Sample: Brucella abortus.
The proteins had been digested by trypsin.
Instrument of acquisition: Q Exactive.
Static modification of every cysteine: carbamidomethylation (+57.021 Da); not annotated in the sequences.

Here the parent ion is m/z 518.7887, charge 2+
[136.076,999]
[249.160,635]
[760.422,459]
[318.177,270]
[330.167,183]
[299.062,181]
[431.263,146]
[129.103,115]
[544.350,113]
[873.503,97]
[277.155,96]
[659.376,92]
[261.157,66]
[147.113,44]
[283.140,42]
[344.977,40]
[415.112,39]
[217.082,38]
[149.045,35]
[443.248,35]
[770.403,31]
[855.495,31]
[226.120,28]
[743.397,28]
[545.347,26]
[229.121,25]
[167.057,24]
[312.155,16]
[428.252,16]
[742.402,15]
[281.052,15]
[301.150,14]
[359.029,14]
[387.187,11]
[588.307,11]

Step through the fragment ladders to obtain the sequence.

Precursor: m/z 518.7887; charge: 2+; neutral mass: 1035.563 Da.

y ladder, read from the C-terminal end, beginning with water plus a proton (19.018):
y1 147.113: +128.095 = K
y2 261.157: +114.044 = N
y3 318.177: +57.020 = G
y4 431.263: +113.086 = L/I
y5 544.350: +113.087 = L/I
y6 659.376: +115.026 = D
y7 760.422: +101.046 = T
y8 873.503: +113.081 = L/I
Beyond the last y ion, up to the whole peptide (MH+): 163.07 = Y

The matched sequence, YLTDLIGNK, has a theoretical mass of 1035.560 Da. The steps do not tell L from I, so the letters chosen there are not shown by the ladders.

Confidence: 0.99
Annotated peaks: 129.10 = y(1)-H2O; 136.08 = imm(Y); 147.11 = y(1); 217.08 = int(TD); 229.12 = int(DL); 249.16 = a(2); 261.16 = y(2); 277.16 = b(2); 301.15 = y(3)-NH3; 312.16 = int(LTD-H2O); 318.18 = y(3); 330.17 = int(LTD); 428.25 = y(8)-H2O^2+; 431.26 = y(4); 443.25 = int(LTDL); 544.35 = y(5); 588.31 = b(5)-H2O; 659.38 = y(6); 742.40 = y(7)-H2O; 743.40 = y(7)-NH3; 760.42 = y(7); 855.50 = y(8)-H2O; 873.50 = y(8)